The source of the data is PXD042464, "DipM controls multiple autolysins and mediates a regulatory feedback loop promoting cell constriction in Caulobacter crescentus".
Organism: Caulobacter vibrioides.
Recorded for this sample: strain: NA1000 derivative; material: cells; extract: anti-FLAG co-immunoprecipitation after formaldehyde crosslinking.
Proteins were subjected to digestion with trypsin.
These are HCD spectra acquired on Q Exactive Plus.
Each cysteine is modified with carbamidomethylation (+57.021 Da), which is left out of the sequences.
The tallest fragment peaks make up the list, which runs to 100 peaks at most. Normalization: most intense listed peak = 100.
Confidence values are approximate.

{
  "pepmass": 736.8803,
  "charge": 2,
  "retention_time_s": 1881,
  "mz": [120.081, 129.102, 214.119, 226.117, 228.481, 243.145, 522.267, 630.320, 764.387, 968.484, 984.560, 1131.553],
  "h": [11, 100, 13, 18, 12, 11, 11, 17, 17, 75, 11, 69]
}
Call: VNKYGFIESPYR [0.90]
Molecular formula: C69H101N17O19
Error: +0.1 ppm
Share of listed intensity explained: 61%
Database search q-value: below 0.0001
Protein match: DNA-directed RNA polymerase subunit beta (rpoB, B8GZW7)
Taxon: Caulobacter vibrioides
Residues the ladder does not order: V1-N2, G5-F6, I7-E8, S9-R12
Annotated peaks: imm. F 120.08; b2 214.12; int. NK 243.15; y4 522.27; y10++ 630.32; y6 764.39; y8 968.48; y9 1131.55